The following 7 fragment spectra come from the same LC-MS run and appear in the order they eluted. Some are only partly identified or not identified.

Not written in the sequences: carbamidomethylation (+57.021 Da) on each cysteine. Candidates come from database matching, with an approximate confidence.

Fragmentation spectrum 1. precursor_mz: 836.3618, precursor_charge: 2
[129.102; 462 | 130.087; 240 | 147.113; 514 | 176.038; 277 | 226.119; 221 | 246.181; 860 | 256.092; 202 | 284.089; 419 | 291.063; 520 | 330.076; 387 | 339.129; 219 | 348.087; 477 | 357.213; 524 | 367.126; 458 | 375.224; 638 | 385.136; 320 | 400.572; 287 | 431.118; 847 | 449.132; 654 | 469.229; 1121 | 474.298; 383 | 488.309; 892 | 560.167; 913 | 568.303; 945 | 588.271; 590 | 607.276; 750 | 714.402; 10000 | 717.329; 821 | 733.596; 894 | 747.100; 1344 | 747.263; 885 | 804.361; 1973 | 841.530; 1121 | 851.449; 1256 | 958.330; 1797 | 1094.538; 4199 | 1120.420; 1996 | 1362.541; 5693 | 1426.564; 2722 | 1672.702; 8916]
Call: TRTDNNCGWGAEYK
ID confidence: 0.60
Neutral mass: 1670.709 Da
Labelled peaks: 129.102 y1-H2O; 130.087 y1-NH3; 147.113 y1; 588.271 b5; 1362.541 b12

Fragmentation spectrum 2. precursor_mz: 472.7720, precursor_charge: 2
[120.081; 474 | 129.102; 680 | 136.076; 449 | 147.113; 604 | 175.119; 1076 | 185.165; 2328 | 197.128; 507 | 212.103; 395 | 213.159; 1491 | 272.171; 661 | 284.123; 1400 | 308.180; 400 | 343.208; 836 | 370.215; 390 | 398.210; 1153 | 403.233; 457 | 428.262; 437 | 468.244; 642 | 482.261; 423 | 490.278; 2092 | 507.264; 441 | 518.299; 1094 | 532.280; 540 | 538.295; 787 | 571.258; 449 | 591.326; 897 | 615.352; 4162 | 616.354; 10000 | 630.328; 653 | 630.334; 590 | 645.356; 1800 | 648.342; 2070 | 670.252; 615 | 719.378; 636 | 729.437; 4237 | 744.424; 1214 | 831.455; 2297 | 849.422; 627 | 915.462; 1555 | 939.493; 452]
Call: ISVLELDR
ID confidence: 0.90
Molecular formula: C41H73N11O14; Mass error: -4.7 ppm; Neutral mass: 943.529 Da
Labelled peaks: 175.119 y1; 403.233 y3; 645.356 y5; 744.424 y6; 831.455 y7

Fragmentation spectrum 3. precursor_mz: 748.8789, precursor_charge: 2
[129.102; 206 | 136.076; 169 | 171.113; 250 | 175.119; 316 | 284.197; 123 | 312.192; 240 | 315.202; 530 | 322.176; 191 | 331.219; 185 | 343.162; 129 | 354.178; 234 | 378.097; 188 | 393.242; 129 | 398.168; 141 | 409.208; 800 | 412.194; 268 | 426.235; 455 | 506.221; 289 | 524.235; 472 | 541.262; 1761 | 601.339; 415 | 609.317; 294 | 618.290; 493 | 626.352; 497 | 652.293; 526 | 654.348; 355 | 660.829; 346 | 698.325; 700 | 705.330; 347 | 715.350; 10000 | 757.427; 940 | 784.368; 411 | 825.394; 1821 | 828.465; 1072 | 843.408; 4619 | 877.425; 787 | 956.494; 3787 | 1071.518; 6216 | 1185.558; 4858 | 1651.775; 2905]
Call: no reliable match
Neutral mass: 1495.743 Da

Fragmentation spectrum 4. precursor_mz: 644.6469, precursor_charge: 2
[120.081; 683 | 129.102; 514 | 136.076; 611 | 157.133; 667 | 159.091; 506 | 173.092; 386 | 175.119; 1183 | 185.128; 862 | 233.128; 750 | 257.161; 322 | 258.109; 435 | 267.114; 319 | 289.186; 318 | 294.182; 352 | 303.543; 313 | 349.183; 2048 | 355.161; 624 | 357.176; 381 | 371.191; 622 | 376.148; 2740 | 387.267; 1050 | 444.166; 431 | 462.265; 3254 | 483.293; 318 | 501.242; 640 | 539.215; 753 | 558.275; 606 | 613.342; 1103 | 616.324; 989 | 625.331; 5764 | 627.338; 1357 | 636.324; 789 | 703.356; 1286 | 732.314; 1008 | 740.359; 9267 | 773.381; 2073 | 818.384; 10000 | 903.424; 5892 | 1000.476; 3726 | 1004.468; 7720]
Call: no confident match
Neutral mass: 1287.279 Da

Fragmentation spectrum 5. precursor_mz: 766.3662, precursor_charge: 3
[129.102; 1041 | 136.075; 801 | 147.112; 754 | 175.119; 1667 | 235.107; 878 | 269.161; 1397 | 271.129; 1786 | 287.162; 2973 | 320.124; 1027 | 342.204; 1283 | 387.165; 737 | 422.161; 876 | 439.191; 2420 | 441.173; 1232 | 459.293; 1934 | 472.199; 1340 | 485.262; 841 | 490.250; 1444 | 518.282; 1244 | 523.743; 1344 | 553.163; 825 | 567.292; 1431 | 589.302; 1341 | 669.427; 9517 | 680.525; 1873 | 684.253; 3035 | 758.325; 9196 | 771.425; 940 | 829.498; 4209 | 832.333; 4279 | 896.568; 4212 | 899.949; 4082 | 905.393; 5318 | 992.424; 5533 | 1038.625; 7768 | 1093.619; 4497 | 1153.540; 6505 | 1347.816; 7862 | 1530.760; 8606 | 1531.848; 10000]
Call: none found
Neutral mass: 2296.077 Da

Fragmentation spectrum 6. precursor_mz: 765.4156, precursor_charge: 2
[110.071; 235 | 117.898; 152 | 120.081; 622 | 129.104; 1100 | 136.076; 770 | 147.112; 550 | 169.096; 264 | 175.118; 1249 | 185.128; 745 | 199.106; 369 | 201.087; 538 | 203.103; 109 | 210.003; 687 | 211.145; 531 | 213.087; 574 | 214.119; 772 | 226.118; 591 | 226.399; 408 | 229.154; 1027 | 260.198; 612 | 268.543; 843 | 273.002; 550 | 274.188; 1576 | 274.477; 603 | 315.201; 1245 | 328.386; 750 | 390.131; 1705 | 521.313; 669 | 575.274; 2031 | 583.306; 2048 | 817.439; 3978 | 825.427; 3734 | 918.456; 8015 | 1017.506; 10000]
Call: IAATGVVTELDADVR
ID confidence: 0.50
Neutral mass: 1528.817 Da
Labelled peaks: 175.118 y1; 185.128 b2; 274.188 y2; 575.274 y5; 918.456 y8; 1017.506 y9

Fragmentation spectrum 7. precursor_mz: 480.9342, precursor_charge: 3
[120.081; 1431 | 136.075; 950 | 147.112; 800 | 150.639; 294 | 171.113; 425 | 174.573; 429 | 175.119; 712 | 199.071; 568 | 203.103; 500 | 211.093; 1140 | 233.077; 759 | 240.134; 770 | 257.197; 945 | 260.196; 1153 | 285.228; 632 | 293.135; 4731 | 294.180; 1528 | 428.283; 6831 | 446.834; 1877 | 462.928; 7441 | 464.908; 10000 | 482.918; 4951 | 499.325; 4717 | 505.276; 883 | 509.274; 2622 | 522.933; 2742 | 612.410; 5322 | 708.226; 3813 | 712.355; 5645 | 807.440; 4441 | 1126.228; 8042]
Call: unidentified
Neutral mass: 1439.781 Da

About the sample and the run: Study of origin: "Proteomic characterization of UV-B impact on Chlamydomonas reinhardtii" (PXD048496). Organism: Chlamydomonas reinhardtii. Sample details: material: cells, membrane-enriched pellet; treatment: control (UV-B blocked); time: 16 h; medium: High Salt Medium. Cleavage enzyme: trypsin. The experiment used Q Exactive HF as its mass spectrometer.